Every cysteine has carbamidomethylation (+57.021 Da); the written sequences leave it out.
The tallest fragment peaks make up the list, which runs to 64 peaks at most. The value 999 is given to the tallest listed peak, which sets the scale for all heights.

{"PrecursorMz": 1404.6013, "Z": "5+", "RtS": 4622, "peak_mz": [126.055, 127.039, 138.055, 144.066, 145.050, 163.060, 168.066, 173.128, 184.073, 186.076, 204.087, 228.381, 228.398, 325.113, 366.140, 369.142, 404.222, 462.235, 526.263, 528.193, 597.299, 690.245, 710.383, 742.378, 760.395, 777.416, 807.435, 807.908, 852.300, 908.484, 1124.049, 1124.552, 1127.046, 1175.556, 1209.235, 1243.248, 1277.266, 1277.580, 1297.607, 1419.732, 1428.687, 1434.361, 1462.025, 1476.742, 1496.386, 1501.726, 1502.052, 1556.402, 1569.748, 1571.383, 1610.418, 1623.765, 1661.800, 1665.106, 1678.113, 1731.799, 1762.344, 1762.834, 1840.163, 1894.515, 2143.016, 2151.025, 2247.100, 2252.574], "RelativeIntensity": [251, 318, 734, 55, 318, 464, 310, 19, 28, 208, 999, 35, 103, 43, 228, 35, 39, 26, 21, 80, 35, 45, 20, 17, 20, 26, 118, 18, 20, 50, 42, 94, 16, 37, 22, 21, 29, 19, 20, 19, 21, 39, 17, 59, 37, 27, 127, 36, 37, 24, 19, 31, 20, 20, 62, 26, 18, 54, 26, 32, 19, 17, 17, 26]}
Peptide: none found
Observed mass: 7017.970 Da

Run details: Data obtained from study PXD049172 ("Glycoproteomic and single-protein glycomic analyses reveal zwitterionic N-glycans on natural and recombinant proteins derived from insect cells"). Organisms in this study: Spodoptera frugiperda and Trichoplusia ni. Recorded for this sample: strain: Sf9; material: whole cell lysate; medium: IPL-41 medium without additives; time: 4 days; extract: tryptic glycopeptides, IP-HILIC enriched; fraction: IP-HILIC fraction 37. The peptides result from digestion with trypsin. Measured on Orbitrap Exploris 480.